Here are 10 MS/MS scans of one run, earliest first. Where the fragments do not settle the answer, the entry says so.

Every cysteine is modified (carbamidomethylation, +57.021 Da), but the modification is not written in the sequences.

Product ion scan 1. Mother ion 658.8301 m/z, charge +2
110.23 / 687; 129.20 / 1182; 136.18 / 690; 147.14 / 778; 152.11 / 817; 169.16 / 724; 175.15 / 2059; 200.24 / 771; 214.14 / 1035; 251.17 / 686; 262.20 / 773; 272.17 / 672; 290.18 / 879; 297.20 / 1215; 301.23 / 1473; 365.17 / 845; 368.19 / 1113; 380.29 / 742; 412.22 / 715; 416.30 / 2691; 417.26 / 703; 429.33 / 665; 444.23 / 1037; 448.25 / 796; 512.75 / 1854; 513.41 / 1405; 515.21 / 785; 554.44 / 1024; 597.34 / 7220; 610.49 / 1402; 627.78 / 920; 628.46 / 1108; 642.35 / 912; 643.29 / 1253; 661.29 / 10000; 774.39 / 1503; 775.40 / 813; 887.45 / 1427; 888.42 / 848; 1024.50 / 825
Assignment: not identified
Observed mass: 1315.646 Da

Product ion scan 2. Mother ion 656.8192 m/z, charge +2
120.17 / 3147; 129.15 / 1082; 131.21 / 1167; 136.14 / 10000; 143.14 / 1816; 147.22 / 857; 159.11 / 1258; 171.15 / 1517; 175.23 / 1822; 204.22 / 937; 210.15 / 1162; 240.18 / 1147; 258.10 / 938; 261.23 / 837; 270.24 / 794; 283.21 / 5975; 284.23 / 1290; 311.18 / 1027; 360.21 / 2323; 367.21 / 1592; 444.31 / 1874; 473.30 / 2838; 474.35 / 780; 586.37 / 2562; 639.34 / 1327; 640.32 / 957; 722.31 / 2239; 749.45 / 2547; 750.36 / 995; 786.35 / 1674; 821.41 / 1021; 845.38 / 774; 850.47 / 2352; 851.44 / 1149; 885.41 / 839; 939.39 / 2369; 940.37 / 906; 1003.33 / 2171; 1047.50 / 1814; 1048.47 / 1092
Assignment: AVEQVSTEM[+15.9949]FR (40%)
Observed mass: 1311.624 Da
Matched peaks: 120.17 imm. F; 143.14 a2; 171.15 b2; 175.23 y1; 586.37 a6; 786.35 y6; 885.41 y7

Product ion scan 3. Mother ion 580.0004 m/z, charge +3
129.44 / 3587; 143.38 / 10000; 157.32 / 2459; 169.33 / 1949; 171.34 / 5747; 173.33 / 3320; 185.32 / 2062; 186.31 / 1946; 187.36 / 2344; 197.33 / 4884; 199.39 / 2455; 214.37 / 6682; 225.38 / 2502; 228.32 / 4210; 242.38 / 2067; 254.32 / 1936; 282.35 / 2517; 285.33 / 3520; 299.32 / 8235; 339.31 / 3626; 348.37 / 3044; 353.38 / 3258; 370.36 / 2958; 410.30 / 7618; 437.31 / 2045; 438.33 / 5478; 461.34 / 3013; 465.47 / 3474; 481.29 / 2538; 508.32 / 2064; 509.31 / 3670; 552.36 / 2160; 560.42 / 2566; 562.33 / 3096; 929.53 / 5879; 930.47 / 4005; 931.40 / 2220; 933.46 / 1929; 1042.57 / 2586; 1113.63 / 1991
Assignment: not identified
Observed mass: 1736.979 Da

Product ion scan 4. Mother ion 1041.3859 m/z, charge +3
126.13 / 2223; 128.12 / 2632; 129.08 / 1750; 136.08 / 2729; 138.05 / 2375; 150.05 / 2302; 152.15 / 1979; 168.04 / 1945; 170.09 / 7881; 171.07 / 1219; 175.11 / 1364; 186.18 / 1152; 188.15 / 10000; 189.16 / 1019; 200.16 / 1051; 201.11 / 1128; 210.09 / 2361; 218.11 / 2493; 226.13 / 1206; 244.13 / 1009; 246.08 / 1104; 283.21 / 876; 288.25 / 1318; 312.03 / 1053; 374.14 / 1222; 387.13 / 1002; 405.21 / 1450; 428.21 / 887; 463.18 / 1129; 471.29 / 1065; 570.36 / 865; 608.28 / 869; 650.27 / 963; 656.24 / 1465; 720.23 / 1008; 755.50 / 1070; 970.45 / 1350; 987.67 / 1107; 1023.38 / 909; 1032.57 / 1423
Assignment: no reliable match
Observed mass: 3121.136 Da

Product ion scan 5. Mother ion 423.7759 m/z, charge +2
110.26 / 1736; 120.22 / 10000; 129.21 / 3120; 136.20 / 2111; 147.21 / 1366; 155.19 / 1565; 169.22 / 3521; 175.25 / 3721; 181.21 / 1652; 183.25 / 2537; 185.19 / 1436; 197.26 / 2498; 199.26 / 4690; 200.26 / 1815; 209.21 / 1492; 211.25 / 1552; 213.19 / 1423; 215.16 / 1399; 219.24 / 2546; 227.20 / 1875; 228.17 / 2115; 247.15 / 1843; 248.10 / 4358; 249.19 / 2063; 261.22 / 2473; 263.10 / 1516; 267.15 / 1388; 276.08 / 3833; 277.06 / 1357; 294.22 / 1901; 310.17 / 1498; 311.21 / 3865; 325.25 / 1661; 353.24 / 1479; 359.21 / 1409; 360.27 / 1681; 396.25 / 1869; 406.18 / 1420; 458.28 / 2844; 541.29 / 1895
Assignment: unidentified
Observed mass: 845.537 Da

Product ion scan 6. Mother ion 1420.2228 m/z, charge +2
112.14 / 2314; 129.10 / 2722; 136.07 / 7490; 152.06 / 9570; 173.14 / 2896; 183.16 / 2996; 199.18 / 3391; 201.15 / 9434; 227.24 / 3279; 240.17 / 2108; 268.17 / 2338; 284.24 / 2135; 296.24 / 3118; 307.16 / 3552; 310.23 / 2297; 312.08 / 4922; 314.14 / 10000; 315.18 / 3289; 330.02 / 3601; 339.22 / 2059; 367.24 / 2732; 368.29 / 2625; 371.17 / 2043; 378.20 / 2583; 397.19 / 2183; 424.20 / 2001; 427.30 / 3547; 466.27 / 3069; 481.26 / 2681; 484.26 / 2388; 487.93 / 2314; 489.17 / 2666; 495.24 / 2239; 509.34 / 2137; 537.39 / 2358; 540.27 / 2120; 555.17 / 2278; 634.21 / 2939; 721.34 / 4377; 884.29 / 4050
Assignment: no reliable match
Observed mass: 2838.431 Da

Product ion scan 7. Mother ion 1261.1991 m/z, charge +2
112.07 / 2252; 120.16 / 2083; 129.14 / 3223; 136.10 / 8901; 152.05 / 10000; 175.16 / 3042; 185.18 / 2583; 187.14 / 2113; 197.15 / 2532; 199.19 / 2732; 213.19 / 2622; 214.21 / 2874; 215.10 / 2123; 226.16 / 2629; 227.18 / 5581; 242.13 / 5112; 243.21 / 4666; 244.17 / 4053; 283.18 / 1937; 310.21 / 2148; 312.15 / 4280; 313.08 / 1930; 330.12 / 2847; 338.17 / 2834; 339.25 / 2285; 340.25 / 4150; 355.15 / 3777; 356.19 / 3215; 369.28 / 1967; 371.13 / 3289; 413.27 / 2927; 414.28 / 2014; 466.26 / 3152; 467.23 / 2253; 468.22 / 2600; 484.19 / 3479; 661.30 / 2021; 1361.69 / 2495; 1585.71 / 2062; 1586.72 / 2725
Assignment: no peptide assigned
Observed mass: 2520.384 Da

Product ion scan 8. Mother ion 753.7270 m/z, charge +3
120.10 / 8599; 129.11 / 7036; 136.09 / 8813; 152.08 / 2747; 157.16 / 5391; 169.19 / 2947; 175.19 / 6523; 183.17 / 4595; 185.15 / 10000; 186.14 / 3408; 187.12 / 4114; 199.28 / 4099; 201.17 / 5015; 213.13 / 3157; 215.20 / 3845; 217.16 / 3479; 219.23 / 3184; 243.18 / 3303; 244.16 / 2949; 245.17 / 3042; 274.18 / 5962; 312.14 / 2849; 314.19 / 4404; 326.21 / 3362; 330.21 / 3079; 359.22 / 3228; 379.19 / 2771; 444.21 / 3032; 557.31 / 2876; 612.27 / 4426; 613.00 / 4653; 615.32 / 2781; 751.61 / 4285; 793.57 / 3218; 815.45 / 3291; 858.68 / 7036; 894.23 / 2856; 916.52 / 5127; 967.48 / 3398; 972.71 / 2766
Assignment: no peptide assigned
Observed mass: 2258.159 Da

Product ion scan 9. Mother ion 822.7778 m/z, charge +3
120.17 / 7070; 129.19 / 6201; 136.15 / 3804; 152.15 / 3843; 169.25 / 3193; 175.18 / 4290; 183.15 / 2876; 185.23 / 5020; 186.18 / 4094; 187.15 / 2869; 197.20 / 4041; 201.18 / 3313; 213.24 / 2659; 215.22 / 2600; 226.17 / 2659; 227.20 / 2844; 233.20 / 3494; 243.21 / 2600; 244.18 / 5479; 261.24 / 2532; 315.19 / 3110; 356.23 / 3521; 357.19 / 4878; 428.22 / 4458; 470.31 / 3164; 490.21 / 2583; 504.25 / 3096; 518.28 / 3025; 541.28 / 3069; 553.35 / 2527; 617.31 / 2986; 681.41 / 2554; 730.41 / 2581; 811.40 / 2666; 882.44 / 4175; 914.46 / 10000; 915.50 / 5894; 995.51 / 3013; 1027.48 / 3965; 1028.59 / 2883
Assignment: no confident match
Observed mass: 2465.312 Da

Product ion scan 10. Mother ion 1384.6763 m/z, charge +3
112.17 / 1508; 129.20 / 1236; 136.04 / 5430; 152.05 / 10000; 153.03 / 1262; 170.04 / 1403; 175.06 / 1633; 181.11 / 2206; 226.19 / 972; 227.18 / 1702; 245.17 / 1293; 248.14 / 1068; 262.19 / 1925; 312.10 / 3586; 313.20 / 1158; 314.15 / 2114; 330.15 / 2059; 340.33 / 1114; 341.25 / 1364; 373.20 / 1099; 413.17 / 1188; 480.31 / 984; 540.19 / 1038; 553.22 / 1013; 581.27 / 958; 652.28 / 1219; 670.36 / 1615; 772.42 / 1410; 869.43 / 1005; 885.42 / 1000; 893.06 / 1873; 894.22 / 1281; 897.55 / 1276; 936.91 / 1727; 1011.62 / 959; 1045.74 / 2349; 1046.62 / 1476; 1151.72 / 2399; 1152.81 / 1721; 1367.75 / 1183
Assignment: NM[+15.9949]PESPEIFEQAM[+15.9949]SNLPDAFSPQLLFLDADRNTLIR (60%)
Observed mass: 4151.007 Da
Matched peaks: 175.06 y1; 262.19 b2; 772.42 y6; 869.43 y7-H2O or b15(2+); 893.06 y15(2+); 1045.74 y18(2+); 1151.72 y20(2+)

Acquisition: Sample source (organism): Escherichia coli. Sample details: material: cell pellet; medium: Mueller-Hinton II broth; time: overnight culture. The proteins underwent trypsin digestion. For these measurements the instrument was Orbitrap Fusion Lumos and fragmentation was done by HCD. Fragments were measured at unit resolution, so match them within 0.5 m/z.